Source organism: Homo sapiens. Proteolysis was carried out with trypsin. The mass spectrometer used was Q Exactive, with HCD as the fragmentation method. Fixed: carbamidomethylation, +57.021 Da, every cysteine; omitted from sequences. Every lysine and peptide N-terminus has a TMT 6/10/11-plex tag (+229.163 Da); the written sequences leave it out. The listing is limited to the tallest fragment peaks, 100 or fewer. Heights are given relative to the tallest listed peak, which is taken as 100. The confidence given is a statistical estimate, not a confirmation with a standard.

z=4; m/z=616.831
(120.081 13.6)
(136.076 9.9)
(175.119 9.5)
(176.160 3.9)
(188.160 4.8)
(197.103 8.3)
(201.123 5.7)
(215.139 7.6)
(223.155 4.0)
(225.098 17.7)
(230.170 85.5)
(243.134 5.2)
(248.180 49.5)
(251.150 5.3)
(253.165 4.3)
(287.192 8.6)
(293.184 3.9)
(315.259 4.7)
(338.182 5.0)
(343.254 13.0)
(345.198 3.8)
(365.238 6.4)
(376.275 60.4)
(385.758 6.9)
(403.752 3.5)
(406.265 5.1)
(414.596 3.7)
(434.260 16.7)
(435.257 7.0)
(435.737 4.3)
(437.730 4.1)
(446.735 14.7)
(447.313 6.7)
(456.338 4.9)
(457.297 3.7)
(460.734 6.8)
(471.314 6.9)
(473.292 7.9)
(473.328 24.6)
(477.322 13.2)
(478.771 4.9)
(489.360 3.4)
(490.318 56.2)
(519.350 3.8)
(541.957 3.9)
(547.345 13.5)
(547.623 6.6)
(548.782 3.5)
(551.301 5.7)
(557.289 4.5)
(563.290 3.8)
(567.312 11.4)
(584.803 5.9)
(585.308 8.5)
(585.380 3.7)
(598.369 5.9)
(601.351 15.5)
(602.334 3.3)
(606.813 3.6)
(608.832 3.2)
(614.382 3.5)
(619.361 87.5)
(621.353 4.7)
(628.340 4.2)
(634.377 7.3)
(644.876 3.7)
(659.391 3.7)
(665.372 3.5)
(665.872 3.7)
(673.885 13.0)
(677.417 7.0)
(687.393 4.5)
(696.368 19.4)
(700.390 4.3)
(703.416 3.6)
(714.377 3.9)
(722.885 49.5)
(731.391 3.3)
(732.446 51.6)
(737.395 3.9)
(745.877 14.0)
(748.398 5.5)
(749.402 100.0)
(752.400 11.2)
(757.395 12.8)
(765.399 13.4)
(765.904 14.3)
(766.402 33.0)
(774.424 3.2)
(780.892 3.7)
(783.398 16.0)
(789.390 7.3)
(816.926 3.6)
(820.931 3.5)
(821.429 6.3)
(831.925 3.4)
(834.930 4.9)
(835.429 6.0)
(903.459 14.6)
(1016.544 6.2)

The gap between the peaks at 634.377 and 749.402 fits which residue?
The two peaks differ by 115.025; this matches aspartate (D), residue mass 115.027.

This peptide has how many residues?
Residues: 17.

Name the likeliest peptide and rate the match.
GFLSDLRDM[Oxidation]LDSHLENK
Estimated confidence: confident

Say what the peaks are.
- F immonium, 120.081
- int(SH-CO), 197.103
- int(LS), 201.123
- int(LE-CO), 215.139
- int(HL-CO), 223.155
- int(SH), 225.098
- whole tag, 230.170
- int(LE), 243.134
- int(HL), 251.150
- b1, 287.192
- int(SHL), 338.182
- y1, 376.275
- a2, 406.265
- b2, 434.260
- y5++, 435.257
- y2-NH3, 473.292
- y6++, 478.771
- y2, 490.318
- a3, 519.350
- b3, 547.345
- b8++, 567.312
- y3-H2O, 601.351
- y3-NH3, 602.334
- y3, 619.361
- b4, 634.377
- b5-H2O, 731.391
- y4, 732.446
- b11-H2O++, 745.877
- b5, 749.402
- b12-H2O++, 789.390

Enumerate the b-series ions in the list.
b1, b2, b3, b4, b5 and b8.

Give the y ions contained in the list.
y1, y2, y3, y4, y5 and y6.